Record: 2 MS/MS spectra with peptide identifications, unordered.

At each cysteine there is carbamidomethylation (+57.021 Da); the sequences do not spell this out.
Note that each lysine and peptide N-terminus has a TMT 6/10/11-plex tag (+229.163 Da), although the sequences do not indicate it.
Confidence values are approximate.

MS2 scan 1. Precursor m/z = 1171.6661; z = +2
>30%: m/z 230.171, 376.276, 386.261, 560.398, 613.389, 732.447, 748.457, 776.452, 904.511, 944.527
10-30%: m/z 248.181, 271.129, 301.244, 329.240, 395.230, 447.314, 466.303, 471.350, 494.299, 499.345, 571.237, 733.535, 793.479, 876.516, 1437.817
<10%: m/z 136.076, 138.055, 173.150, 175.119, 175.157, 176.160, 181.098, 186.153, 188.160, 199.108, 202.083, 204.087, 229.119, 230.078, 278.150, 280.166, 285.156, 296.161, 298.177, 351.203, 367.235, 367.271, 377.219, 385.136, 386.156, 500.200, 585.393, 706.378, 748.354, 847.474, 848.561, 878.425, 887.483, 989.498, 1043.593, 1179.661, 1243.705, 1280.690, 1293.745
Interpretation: VGINYQPPTVVPDGDLAK isolated at M+1
Match confidence: confident, 99%
Next best: none
Formula: C101[13C]8H175N23[15N]2O31
Share of listed intensity explained: 79%
Measured neutral mass: 2341.318 Da (M+1 peak)
Annotation:
230.171 → cleaved tag
904.511 → b6
613.389 → b4
944.527 → y7
376.276 → y1
776.452 → b5
560.398 → y3
386.261 → b2
732.447 → y5
748.457 → a5
499.345 → b3
876.516 → a6
329.240 → b1
1437.817 → y12
395.230 → internal PPTV
471.350 → a3
494.299 → internal PPTVV
301.244 → a1
447.314 → y2
1043.593 → y8
585.393 → a4
136.076 → imm. Y
296.161 → internal PPT
385.136 → internal PDGD
298.177 → internal PTV
181.098 → internal PT-H2O
887.483 → b6-NH3
278.150 → internal PPT-H2O
280.166 → internal PTV-H2O
847.474 → y6
199.108 → internal PT
229.119 → internal DL
285.156 → internal GIN
1243.705 → y10

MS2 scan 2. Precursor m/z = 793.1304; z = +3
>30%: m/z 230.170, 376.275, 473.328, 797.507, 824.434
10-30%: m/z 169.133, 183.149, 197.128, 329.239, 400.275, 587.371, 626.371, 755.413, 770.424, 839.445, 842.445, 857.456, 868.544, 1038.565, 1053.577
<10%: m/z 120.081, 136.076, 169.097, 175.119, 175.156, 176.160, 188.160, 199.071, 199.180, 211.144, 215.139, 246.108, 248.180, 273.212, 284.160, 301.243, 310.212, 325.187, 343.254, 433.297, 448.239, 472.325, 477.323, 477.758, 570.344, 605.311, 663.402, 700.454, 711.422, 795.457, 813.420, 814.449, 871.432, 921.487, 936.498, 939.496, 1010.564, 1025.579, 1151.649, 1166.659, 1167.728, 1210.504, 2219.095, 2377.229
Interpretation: VAPEESPILLTEAPLNPK isolated at M+1
Match confidence: fairly confident, 90%
Next best: none
Formula: C103[13C]8H184N22[15N]2O32
Share of listed intensity explained: 65%
Measured neutral mass: 2376.369 Da (M+1 peak)
Annotation:
473.328 → y2
230.170 → cleaved tag
797.507 → y5
824.434 → b6-H2O
376.275 → y1
400.275 → b2
842.445 → b6
587.371 → y3
626.371 → b4
197.128 → internal LT-H2O
183.149 → internal PI-CO
329.239 → b1
755.413 → b5
868.544 → y6
325.187 → internal PLN
211.144 → internal PI
921.487 → b7-H2O
700.454 → y4
301.243 → a1
939.496 → b7
215.139 → internal LT
169.097 → internal AP
570.344 → y3-NH3
814.449 → a6

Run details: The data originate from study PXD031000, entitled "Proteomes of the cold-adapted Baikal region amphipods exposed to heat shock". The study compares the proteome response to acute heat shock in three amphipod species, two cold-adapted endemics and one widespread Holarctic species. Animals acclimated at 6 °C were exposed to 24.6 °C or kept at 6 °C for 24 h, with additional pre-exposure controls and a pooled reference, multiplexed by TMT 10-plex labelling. Experimental condition: organism: Eulimnogammarus verrucosus; material: whole body; mixed conditions: heat shock (24.6 °C, 24 h), control 6 °C before and after exposition, pooled reference. enzyme=trypsin. Measurements were performed with Q Exactive as the instrument. These are deconvoluted peaks, so an ion of higher charge, the precursor included, can appear at its 1+ m/z.